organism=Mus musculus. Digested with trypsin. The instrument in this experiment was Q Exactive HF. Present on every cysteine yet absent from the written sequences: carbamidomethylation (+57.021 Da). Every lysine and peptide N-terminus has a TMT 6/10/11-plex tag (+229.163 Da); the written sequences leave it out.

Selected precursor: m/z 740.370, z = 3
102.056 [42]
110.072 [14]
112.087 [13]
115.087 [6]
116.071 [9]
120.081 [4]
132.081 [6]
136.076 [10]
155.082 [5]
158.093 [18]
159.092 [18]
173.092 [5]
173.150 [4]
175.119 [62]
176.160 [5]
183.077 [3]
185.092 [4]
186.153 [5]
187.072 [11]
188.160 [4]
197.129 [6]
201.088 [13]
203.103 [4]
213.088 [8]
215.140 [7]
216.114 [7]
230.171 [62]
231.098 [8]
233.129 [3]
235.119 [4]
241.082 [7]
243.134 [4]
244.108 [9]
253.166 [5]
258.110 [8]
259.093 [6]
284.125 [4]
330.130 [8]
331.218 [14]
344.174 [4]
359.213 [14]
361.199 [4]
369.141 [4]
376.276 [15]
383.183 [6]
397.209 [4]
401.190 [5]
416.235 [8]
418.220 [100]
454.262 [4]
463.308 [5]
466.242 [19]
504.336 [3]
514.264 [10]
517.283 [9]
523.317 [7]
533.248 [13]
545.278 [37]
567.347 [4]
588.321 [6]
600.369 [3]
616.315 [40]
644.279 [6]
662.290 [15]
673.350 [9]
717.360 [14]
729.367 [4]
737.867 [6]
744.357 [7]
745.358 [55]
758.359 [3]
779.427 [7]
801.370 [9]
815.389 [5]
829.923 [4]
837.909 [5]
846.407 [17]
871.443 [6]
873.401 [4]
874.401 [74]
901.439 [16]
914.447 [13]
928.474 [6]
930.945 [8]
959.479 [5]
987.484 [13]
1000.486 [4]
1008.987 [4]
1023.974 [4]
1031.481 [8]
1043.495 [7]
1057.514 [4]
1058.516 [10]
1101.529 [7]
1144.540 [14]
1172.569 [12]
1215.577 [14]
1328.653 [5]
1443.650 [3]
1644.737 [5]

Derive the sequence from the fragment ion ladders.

The precursor, m/z 740.370 with charge state 3+, has neutral mass 2218.088 Da.

The y-ion series, read from the C-terminus, with a start of 19.018 (water plus a proton):
y1 175.119: +156.101 = R
y2 361.199: +186.080 = W
y3 418.220: +57.021 = G
y4 533.248: +115.028 = D
y5 662.290: +129.042 = E
Taking the last y ion from MH+ leaves 1556.81 = a gap of unknown composition

Stepping through the b ions from the N-terminus, beginning from a proton (1.007):
b1 359.213: +358.206 = E with the terminal +229.16
b2 416.235: +57.022 = G
b3 545.278: +129.043 = E
b4 616.315: +71.037 = A
b5 745.358: +129.043 = E
b6 874.401: +129.043 = E
b7 987.484: +113.083 = L/I
b8 1058.516: +71.032 = A

Across the two ladders, b 1058.516 to the complement of y 662.290: 499.30 = a gap of unknown composition

Partial sequence: EGEAEELA{499.30}EDGWR. Each L may be isoleucine.

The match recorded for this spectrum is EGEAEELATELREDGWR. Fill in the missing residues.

499.30: TELR, 499.275 by calculation
Total: 2218.070 Da calculated, 2218.088 Da from the precursor.

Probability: 0.99
Interpreted peaks: E immonium = 102.056, R-NH3 immonium = 112.087, int AT-H2O = 155.082, y1-NH3 = 158.093, W immonium = 159.092, int AT = 173.092, y1 = 175.119, int EA-H2O = 183.077, int GE = 187.072, int EA = 201.088, int TE-CO = 203.103, int TE-H2O = 213.088, int EL-CO = 215.140, int GW-CO = 216.114, intact tag = 230.171, int TE = 231.098, int EE-H2O = 241.082, int EL = 243.134, int GW = 244.108, int GEA = 258.110, int EE = 259.093, int EAE = 330.130, a1 = 331.218, y2-NH3 = 344.174, b1 = 359.213, y2 = 361.199, y3-NH3 = 401.190, b2 = 416.235, y3 = 418.220, y7++ = 466.242, int LRED = 514.264, a3 = 517.283, y4 = 533.248, b3 = 545.278, a4 = 588.321, b4 = 616.315, y5-H2O = 644.279, y5 = 662.290, y11++ = 673.350, a5 = 717.360, y12++ = 737.867, b5 = 745.358, y6-NH3 = 801.370, y14++ = 837.909, a6 = 846.407, b6 = 874.401, b14++ = 901.439, y7-NH3 = 914.447, y16++ = 930.945, b7 = 987.484, y8-NH3 = 1043.495, b8 = 1058.516, y9-NH3 = 1144.540, y10-NH3 = 1215.577, y11-NH3 = 1328.653